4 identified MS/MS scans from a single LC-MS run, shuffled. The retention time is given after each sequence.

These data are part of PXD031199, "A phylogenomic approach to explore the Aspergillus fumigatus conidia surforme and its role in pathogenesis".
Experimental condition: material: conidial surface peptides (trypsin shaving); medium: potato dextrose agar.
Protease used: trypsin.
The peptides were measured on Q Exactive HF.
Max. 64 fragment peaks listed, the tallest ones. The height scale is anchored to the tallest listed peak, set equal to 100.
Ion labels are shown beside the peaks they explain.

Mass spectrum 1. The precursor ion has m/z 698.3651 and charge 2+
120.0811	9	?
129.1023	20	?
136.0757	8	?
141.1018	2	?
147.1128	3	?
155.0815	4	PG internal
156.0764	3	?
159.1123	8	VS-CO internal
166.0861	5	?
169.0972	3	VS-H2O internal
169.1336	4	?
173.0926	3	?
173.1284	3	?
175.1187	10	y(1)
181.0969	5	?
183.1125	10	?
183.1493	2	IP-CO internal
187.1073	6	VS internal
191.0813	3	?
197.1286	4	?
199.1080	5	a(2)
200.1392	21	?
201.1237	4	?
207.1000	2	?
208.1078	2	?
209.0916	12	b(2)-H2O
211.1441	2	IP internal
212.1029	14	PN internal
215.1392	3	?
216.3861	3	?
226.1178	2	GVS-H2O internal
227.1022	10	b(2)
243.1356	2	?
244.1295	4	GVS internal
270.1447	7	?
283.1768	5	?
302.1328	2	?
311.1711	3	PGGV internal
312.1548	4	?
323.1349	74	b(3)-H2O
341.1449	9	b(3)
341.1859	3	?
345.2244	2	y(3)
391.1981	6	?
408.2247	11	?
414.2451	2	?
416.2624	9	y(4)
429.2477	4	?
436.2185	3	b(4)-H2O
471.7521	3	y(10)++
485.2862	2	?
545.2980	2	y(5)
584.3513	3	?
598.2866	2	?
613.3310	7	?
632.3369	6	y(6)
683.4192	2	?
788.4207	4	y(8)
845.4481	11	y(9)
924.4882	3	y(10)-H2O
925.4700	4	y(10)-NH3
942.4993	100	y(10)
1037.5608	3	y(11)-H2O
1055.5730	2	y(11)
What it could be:
  EPNIPGGVSEAGLR - very strong
RT (min): 43.8

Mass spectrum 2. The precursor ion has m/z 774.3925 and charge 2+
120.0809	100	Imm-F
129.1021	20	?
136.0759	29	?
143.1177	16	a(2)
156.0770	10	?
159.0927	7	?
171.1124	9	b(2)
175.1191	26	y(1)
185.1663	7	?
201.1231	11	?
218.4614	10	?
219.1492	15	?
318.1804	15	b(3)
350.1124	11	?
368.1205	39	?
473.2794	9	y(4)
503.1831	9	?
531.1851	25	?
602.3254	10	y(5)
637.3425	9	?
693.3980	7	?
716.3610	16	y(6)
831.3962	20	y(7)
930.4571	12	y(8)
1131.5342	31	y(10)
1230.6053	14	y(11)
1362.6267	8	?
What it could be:
  GLFVSNVDNEQAVR - very strong
RT (min): 47.4

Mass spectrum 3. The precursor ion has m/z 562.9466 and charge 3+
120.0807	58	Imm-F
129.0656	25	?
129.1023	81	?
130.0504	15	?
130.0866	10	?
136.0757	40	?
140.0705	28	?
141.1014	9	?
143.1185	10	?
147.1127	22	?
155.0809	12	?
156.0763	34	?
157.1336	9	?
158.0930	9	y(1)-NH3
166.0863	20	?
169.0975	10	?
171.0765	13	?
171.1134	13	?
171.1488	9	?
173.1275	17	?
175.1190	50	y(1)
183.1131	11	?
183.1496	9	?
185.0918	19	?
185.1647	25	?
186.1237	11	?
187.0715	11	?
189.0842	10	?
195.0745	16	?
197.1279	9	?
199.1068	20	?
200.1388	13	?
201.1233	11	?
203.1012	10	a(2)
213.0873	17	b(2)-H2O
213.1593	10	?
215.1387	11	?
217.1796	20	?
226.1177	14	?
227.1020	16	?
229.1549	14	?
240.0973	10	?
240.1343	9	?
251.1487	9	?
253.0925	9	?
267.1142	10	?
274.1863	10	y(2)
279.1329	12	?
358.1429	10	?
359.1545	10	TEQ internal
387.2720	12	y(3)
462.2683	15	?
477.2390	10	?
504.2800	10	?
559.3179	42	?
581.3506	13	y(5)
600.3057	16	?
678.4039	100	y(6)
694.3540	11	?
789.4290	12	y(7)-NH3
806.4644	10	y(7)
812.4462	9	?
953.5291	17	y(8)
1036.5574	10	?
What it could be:
  ETEQVM(+15.99)FQPGHIVR - very strong
RT (min): 43.5

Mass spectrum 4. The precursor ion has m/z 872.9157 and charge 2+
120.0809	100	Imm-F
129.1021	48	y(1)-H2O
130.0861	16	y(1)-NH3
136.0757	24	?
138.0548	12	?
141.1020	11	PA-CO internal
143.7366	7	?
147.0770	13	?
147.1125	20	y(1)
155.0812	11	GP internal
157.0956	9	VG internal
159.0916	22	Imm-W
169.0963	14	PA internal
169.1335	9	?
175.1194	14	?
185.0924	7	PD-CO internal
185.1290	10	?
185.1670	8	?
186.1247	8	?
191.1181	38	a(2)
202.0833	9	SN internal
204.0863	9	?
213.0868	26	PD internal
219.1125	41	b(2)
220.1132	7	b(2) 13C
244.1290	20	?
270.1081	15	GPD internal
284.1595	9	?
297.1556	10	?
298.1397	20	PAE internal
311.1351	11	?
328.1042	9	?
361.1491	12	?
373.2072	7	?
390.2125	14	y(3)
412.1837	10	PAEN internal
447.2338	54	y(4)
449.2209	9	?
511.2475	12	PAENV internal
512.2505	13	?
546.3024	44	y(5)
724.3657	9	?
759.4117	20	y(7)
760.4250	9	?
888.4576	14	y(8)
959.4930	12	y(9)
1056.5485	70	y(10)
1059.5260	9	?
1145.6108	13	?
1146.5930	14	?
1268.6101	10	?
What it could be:
  FASNGPDPAENVVGGWK - very strong
RT (min): 49.2